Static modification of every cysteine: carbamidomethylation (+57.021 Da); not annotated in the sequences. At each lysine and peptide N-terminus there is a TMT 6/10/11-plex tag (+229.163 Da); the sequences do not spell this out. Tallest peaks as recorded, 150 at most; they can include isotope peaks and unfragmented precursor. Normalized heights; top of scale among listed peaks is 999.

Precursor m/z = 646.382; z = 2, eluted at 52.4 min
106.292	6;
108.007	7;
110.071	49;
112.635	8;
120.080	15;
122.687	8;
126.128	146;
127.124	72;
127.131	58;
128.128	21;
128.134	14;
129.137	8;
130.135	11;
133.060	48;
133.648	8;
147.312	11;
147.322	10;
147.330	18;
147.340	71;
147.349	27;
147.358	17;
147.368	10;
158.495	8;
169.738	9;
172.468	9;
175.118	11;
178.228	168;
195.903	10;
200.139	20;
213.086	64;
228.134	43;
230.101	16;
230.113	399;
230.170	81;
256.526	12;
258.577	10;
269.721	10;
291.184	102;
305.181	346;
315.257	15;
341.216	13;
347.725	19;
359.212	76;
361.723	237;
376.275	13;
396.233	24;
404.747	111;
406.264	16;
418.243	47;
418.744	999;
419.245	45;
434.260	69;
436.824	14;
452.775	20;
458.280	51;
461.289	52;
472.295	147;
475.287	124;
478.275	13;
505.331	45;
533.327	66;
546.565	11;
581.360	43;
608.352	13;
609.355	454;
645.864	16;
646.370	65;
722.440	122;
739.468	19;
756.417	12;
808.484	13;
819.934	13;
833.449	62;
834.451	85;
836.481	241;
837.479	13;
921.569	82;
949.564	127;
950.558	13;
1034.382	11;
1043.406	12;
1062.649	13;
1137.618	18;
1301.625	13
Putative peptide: ELHINLIPN (99%)
Mods: only the fixed ones
Molecular formula: C56[13C]4H99N14[15N]O16
Calculated mass: 1290.7499 Da
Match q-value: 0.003
Labelled peaks: 133.060 is y1 | 230.113 is y2 | 359.212 is b1 | 472.295 is b2 | 609.355 is b3 | 722.440 is b4 | 361.723 is b4++ | 836.481 is b5 | 418.744 is b5++ | 949.564 is b6 | 475.287 is b6++ | 1062.649 is b7 | 213.086 is y2-NH3 | 581.360 is a3 | 808.484 is a5 | 921.569 is a6 | 200.139 is internal IN-CO | 228.134 is internal IN | 341.216 is internal INL | 478.275 is internal LHIN | 110.071 is imm H | 230.170 is whole tag | 126.128 is tag reporter | 127.124 is tag reporter | 127.131 is tag reporter | 128.128 is tag reporter | 128.134 is tag reporter | 129.137 is tag reporter | 130.135 is tag reporter | 419.245 is b5++ isotope | 837.479 is b5 isotope

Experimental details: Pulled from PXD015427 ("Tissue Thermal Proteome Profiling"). The sample material stems from Rattus norvegicus. Proteolysis was carried out with trypsin. These are HCD spectra acquired on Q Exactive.